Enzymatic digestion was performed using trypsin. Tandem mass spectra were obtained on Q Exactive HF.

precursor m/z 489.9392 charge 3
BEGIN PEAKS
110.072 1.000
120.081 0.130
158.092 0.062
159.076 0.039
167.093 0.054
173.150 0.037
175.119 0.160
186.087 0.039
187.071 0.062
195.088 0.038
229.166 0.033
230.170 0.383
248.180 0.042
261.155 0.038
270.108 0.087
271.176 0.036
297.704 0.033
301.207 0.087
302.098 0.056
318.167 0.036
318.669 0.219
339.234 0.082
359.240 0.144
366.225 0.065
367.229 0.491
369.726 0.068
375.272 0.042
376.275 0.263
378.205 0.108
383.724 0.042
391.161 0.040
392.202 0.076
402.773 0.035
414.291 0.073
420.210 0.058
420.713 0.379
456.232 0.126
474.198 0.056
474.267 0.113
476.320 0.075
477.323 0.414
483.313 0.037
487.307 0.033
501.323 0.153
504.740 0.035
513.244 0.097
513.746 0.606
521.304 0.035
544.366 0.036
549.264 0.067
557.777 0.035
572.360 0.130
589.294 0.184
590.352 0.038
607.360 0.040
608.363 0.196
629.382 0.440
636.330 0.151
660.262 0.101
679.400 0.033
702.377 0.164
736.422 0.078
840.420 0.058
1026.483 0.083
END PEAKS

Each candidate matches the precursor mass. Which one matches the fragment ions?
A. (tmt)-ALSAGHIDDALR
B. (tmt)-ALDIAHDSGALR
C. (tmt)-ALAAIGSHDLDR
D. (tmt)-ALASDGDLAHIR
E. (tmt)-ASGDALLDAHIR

Answer: A

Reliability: 0.99
Annotation: 110.07 imm(H), 158.09 y1-NH3+, 175.12 y1+, 230.17 cleaved tag, 271.18 y2-NH3+, 301.21 b1+, 302.10 int(DDA), 359.24 y3+, 383.72 b6++, 414.29 b2+, 474.27 y4+, 483.31 b3-H2O+, 501.32 b3+, 544.37 a4+, 572.36 b4+, 589.29 y5+, 629.38 b5+, 702.38 y6+